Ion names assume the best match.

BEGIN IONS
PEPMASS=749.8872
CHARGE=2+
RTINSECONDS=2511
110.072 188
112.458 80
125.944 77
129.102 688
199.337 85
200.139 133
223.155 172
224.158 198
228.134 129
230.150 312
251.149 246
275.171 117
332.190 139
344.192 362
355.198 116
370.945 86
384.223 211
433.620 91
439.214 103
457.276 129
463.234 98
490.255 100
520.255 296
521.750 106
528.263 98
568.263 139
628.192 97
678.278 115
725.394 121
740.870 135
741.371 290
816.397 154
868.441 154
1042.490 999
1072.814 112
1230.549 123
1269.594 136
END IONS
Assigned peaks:
mz,ion
110.072,imm H
129.102,y1-H2O
230.150,b2
344.192,b3
457.276,b4
521.750,y9²⁺
678.278,int PEAHQD
741.371,p-NH3²⁺
816.397,y7
1042.490,y9
Shortlist:
  TKNIPEAHQDAFK, probability 0.90
Error: +1.5 ppm | Share of listed intensity explained: 48% | Bond coverage: 4 of 12 | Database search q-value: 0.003 | Order taken from the database: T1-K2, P5-E6, A7-K13

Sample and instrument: The study's record names Homo sapiens and Mus musculus. The protease used was trypsin. Instrument used: Q Exactive.